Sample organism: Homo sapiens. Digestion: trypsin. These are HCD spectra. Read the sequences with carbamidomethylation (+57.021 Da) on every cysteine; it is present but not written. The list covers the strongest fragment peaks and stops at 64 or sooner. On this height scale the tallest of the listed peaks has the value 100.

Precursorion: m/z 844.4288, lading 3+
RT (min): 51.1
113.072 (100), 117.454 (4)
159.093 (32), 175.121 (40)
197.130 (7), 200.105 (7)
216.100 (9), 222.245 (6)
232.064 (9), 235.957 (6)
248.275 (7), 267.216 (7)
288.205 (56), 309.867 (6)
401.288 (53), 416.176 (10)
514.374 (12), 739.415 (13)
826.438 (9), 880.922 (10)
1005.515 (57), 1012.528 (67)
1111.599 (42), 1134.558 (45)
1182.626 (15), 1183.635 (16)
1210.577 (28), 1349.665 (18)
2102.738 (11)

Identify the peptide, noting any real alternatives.
RPLGDSLSWVASQEDTN[+0.9840]CILLR - 0.99

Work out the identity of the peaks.
175.121 -> y1, 288.205 -> y2, 401.288 -> y3, 514.374 -> y4, 1005.515 -> y8, 1134.558 -> y9, 1349.665 -> y11, 739.415 -> b7, 826.438 -> b8, 1012.528 -> b9, 1111.599 -> b10, 1182.626 -> b11, 216.100 -> internal-SQ, 159.093 -> immonium W, 1183.635 -> b11 M+1

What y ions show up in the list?
y1, y2, y3, y4, y8, y9 and y11.

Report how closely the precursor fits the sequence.
Calc. m/z 844.4235, error +6.3 ppm.

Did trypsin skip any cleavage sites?
Missed sites: 0.

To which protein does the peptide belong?
Protein Mis18-alpha (MIS18A, Q9NYP9), residues 90 to 111.